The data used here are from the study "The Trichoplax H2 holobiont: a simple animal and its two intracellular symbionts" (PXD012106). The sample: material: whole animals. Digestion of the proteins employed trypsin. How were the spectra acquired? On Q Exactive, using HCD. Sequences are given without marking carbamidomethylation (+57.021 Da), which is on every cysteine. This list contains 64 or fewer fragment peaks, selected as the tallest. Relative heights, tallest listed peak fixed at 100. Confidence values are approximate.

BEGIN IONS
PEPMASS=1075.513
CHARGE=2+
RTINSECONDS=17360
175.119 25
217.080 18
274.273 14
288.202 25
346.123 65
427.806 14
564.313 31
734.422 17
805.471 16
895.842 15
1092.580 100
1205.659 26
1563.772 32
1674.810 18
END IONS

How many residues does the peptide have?
Residues: 19.

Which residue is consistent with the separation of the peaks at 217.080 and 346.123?
Taking the difference yields 129.043, in agreement with glutamate (E), residue mass 129.043.

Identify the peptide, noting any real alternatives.
TDELQDQDIGTEAGLFEIR
Confidence: 0.99

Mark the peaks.
y1 (175.119), b2 (217.080), y2 (288.202), b3 (346.123), y4 (564.313), y6 (734.422), y7 (805.471), y10 (1092.580), y11 (1205.659), y14 (1563.772), y15-17 (1674.810)

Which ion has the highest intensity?
Ion y10 is the peak at m/z 1092.580: the last 10 residues (GTEAGLFEIR), charge 1+.

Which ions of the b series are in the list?
b2 and b3.

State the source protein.
T-complex protein 1 subunit gamma (TRIADDRAFT_50033, B3RS97, Trichoplax adhaerens), residues 334 to 352.

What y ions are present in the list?
y1, y2, y4, y6, y7, y10, y11 and y14.